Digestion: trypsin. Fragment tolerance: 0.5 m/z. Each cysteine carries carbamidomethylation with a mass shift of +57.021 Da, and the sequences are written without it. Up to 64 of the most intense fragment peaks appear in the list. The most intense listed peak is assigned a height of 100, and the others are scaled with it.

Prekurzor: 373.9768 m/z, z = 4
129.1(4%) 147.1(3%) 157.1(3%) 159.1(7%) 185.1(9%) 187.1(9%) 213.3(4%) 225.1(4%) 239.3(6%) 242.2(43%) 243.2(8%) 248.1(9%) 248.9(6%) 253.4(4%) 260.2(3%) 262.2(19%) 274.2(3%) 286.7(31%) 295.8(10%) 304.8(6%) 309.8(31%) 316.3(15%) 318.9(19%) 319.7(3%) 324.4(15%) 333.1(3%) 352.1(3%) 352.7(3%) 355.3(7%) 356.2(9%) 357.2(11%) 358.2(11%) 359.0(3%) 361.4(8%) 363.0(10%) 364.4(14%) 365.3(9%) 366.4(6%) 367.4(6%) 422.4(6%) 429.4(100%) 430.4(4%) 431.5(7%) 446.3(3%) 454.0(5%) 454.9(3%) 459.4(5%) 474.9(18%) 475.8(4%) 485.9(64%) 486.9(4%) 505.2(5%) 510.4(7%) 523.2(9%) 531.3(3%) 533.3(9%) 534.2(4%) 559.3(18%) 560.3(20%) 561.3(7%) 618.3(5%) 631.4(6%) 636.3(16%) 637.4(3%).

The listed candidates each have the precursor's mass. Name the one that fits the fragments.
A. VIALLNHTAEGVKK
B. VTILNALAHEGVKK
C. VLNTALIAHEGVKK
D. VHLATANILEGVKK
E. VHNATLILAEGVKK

Candidate E.

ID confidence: 0.99
Annotation:
147.1 y1
262.2 b5(2+)
286.7 y8(3+)
316.3 y6(2+)
318.9 b6(2+)
324.4 y9(3+)
356.2 y3-18
357.2 y3-17
429.4 y8(2+)
485.9 y9(2+)
523.2 b5
560.3 y5 or b11(2+)
631.4 y6
636.3 b6
637.4 b6 13C